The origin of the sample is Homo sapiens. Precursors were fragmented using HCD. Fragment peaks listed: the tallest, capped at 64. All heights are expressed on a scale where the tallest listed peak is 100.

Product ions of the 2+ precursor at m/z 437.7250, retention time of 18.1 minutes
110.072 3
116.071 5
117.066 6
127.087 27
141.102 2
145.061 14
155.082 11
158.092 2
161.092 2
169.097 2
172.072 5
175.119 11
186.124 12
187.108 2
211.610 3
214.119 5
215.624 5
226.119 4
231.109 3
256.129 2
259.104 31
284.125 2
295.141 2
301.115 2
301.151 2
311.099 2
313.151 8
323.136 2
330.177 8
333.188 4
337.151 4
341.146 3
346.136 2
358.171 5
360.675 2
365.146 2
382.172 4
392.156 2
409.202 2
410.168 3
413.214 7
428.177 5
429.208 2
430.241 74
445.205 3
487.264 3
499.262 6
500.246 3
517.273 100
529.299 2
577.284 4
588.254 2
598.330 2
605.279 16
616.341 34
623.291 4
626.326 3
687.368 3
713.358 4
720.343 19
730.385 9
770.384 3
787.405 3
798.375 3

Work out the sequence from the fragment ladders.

A precursor at m/z 437.7250 with charge 2+ means a neutral mass of 873.435 Da.

The y series is read from the C-terminus and starts from water plus a proton (19.018):
y1 175.119: +156.101 = R
y3 333.188: +158.069 = tentatively A + S, or G + T, order unknown
y4 430.241: +97.053 = P
y5 517.273: +87.032 = S
y6 616.341: +99.068 = V
y7 730.385: +114.044 = N
y8 787.405: +57.020 = G
What is left from the last y ion to MH+: 87.04 = S

Beginning at a proton (1.007), read the b ions from the N-terminus:
b2 145.061: +144.054 = tentatively G + S, order unknown
b3 259.104: +114.043 = N
b4 358.171: +99.067 = V
b5 445.205: +87.034 = S

That gives SGNVSP<gap 158.069>R; these steps do not settle the rest.

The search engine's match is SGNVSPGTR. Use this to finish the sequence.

Gap 158.069 -> GT (158.069)
Calculated mass 873.430 Da; observed 873.435 Da.

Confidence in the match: almost certain, 99%
Fragment ions:
- a2, 117.066
- PG-CO internal, 127.087
- b2, 145.061
- PG internal, 155.082
- y1-NH3, 158.092
- VS-H2O internal, 169.097
- GN internal, 172.072
- y1, 175.119
- NV-CO internal, 186.124
- VS internal, 187.108
- NV internal, 214.119
- y4^2+, 215.624
- a3, 231.109
- PGT internal, 256.129
- b3, 259.104
- NVS internal, 301.151
- a4, 330.177
- y3, 333.188
- b4-NH3, 341.146
- b4, 358.171
- y4-NH3, 413.214
- b5-NH3, 428.177
- precursor-NH3^2+, 429.208
- y4, 430.241
- b5, 445.205
- y5-H2O, 499.262
- y5-NH3, 500.246
- y5, 517.273
- y6-H2O, 598.330
- y6, 616.341
- y7-NH3, 713.358
- y7, 730.385
- y8-NH3, 770.384
- y8, 787.405